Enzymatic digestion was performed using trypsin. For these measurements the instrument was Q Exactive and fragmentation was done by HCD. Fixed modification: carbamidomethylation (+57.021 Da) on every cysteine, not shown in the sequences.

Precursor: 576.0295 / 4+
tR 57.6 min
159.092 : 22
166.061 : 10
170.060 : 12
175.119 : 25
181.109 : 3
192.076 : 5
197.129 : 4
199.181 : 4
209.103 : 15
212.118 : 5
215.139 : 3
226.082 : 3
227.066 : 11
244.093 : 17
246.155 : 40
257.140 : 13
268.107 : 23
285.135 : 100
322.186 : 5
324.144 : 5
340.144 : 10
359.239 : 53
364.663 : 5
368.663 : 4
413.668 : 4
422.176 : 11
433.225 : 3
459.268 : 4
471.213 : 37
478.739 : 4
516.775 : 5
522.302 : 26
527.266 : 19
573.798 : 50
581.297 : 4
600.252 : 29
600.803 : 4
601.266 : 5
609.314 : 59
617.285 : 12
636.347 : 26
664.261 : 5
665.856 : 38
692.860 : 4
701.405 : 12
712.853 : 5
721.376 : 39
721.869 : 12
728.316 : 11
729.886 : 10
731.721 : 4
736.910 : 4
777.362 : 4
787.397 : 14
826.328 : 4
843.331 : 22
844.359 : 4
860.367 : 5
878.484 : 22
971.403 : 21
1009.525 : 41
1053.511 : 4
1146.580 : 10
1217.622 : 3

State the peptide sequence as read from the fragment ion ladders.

The precursor appears at m/z 576.0295 with charge 4+; its neutral mass is 2300.089 Da.

Reading the y ions from the C-terminus, with water plus a proton (19.018) as the start:
y1 175.119: +156.101 = R
y2 246.155: +71.036 = A
y3 359.239: +113.084 = L/I
y4 522.302: +163.063 = Y
y5 636.347: +114.045 = N
y 878.484: +242.137 = a gap, perhaps E + L/I, or K + N
y 1009.525: +131.041 = M
y 1146.580: +137.055 = H
y 1217.622: +71.042 = A
Step from the last y ion to MH+: 1083.47 = a gap, left open

b ions read from the N-terminal end; the starting point is a proton (1.007):
b2 285.135: +284.128 = a gap, perhaps F + H
b3 471.213: +186.078 = W
b4 600.252: +129.039 = E
b5 728.316: +128.064 = Q
b7 971.403: +243.087 = a gap, perhaps D + Q, or E + N, or G + W

Between the cleavages of b 971.403 and y 1217.622, by the precursor mass: 113.08 = L/I

Partial sequence: {284.128}WEQ{243.087}LAHM{242.137}NYLAR. Each L may be isoleucine.

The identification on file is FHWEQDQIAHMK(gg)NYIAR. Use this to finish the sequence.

284.128 Da is FH, whose residues add up to 284.127.
243.087 Da is DQ, whose residues add up to 243.086.
242.137 Da is K(gg), whose residues add up to 242.138.
Total: 2300.091 Da calculated, 2300.089 Da from the precursor.

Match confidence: confident, 99%
Fragment assignments:
285.135,b2+
609.314,y9++
359.239,y3+
573.798,y8++
1009.525,y7+
246.155,y2+
721.376,y11-NH3++
665.856,y10++
471.213,b3+
600.252,b4+
636.347,y5+
522.302,y4+
175.119,y1+
159.092,W immonium
878.484,y6+
971.403,b7+
244.093,int. QD
209.103,int. AH
787.397,y12++
257.140,a2+
728.316,b5+
422.176,b6++
729.886,y11++
340.144,int. AHM
1146.580,y8+
322.186,int. IAH
364.663,b5++
324.144,int. HW
600.803,y9-NH3++
1217.622,y9+
181.109,int. AH-CO